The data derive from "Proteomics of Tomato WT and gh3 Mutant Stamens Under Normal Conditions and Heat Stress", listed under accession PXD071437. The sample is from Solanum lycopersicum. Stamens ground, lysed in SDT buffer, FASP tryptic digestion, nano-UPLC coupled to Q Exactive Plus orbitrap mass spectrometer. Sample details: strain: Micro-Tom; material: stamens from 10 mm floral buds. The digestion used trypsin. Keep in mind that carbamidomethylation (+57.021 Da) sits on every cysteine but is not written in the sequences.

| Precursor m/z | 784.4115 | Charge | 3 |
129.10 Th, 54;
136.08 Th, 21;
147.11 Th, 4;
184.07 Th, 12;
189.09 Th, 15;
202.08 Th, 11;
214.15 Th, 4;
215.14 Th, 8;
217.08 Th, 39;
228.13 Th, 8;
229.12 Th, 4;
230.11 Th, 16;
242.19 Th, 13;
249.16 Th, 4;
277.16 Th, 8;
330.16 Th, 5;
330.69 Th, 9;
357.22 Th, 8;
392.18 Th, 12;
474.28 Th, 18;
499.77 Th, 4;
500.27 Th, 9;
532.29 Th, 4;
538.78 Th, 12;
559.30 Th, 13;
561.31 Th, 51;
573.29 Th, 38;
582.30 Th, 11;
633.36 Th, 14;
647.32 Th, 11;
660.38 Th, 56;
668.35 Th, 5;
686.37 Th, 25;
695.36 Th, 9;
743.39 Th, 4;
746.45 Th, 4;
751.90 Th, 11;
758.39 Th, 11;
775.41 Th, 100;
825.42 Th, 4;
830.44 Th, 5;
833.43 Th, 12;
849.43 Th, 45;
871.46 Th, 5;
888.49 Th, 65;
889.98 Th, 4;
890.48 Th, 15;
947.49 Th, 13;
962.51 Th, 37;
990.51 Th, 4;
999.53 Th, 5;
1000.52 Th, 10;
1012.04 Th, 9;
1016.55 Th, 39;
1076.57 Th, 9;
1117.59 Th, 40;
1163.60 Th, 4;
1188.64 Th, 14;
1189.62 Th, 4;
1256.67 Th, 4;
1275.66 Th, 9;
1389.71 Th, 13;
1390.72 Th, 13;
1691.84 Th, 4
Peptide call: SELKDLYINSATQIDVSGNRK - 99%
Mods: none; Molecular formula: C100H167N29O36; Theoretical neutral mass: 2350.2129 Da; Precursor mass error: -0.1 ppm; Cleavages seen: 17 of 20; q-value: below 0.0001; Source protein: 40S ribosomal protein S7 (LOC101268693, A0A3Q7H0E8); Protein positions: 39-59; Species: Solanum lycopersicum; Observed mass: 2350.213 Da; Order not shown by the fragments: S1-E2, G18-R20
Peaks accounted for: 147.11 = y1 +K | 474.28 = y4 +GNR | 561.31 = y5 +S | 660.38 = y6 +V | 330.69 = y6++ | 775.41 = y7 +D | 888.49 = y8 +I | 1016.55 = y9 +Q | 1117.59 = y10 +T | 559.30 = y10++ | 1188.64 = y11 +A | 1275.66 = y12 +S | 1389.71 = y13 +N | 695.36 = y13++ | 751.90 = y14++ +I | 833.43 = y15++ +Y | 889.98 = y16++ +L | 947.49 = y17++ +D | 217.08 = b2 +SE | 330.16 = b3 +L | 573.29 = b5 +KD | 686.37 = b6 +L | 849.43 = b7 +Y | 962.51 = b8 +I | 1076.57 = b9 +N | 538.78 = b9++ | 1163.60 = b10 +S | 582.30 = b10++ | 668.35 = b12++ +AT | 1691.84 = b15 +QID | 129.10 = y1-H2O | 758.39 = y7-NH3 | 871.46 = y8-NH3 | 999.53 = y9-NH3 | 499.77 = y9-H2O++ | 500.27 = y9-NH3++ | 743.39 = y14-NH3++ | 189.09 = a2 | 184.07 = NS-H2O internal | 202.08 = NS internal | 228.13 = IN internal | 229.12 = DL internal | 230.11 = TQ internal | 242.19 = LK internal | 249.16 = LY-CO internal | 277.16 = LY internal | 357.22 = LKD internal | 392.18 = DLY internal | 136.08 = Y immonium | 1390.72 = y13 M+1